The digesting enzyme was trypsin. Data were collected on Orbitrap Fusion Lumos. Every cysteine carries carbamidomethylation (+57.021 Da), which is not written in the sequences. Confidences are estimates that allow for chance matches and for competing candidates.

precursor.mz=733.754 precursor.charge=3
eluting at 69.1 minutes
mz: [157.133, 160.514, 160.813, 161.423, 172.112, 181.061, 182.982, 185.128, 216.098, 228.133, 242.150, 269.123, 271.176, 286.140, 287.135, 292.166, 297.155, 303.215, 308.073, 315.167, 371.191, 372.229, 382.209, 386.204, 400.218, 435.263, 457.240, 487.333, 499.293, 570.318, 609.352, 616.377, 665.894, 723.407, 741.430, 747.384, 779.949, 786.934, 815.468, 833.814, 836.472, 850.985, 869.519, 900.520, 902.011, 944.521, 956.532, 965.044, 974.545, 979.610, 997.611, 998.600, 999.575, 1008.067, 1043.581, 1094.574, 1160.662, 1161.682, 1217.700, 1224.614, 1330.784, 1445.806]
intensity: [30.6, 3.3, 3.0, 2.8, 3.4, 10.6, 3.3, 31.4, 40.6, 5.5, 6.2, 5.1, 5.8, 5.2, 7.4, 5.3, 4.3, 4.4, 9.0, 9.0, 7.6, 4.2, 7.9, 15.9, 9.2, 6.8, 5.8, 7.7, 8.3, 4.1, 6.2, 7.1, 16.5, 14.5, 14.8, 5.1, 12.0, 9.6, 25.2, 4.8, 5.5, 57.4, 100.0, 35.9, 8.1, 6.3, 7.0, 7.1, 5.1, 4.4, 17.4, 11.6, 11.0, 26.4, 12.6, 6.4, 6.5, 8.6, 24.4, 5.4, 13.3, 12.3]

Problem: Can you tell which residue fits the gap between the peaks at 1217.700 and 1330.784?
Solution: Gap: 113.084 | Match: leucine or isoleucine (L/I) | Residue mass: 113.084

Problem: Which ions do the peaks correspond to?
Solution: 157.133 -> a2, 185.128 -> b2, 216.098 -> int. SQ, 228.133 -> int. QV, 242.150 -> int. VAA, 269.123 -> int. ASQ-H2O, 286.140 -> int. DLG, 287.135 -> int. ASQ, 292.166 -> int. YK, 297.155 -> int. SQV-H2O, 303.215 -> y2, 315.167 -> int. SQV, 371.191 -> int. AALD, 382.209 -> b4-H2O, 386.204 -> int. ASQV, 400.218 -> b4, 435.263 -> y8 2+, 487.333 -> y4, 570.318 -> b6, 609.352 -> y11 2+, 616.377 -> y5, 665.894 -> y12 2+, 723.407 -> y13 2+, 779.949 -> y14 2+, 815.468 -> y15 2+, 850.985 -> y16 2+, 869.519 -> y8, 900.520 -> y17 2+, 979.610 -> y9-H2O, 997.611 -> y9, 1008.067 -> y19 2+, 1043.581 -> y20 2+, 1217.700 -> y11, 1330.784 -> y12, 1445.806 -> y13

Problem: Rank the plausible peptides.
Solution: IASQVAALDLGYKPGVEAIRK
Confidence in the match: firm, 99%